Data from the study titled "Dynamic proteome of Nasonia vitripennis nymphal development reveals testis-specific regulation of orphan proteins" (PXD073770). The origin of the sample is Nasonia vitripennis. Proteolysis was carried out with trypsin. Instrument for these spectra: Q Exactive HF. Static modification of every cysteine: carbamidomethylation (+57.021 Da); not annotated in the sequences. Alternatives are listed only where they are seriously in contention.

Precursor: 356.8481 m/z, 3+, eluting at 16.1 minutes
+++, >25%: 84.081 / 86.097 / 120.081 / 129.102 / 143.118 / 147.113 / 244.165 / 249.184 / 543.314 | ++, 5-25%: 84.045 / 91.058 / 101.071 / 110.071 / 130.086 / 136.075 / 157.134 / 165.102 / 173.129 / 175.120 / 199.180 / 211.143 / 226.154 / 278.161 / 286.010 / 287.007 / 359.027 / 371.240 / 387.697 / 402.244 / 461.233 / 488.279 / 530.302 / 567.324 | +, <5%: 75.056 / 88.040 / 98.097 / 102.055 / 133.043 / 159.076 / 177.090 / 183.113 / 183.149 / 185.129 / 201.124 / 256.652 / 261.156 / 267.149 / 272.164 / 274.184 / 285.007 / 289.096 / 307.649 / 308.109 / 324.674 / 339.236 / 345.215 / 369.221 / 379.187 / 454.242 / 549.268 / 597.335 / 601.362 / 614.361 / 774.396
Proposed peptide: FFCQKPNK (confident)
PTMs: only the fixed ones
Molecular formula: C49H73N13O12S
Precursor mass error: +0.2 ppm
Matched intensity: 38%
Bonds covered: 5 of 7
Observed mass: 1067.522 Da
Residues the ladder does not order: Q4-P6
Assigned peaks: 120.081 [imm F]; 129.102 [y1-18]; 147.113 [y1]; 84.081 [imm K-17]; 130.086 [y1-17]; 461.233 [y7^2]; 387.697 [y6^2]; 84.045 [imm Q-17]; 101.071 [imm Q]; 379.187 [y6-17^2]; 614.361 [y5]; 597.335 [y5-17]; 261.156 [y2]; 774.396 [y6]; 267.149 [a2]; 133.043 [imm C(cam)]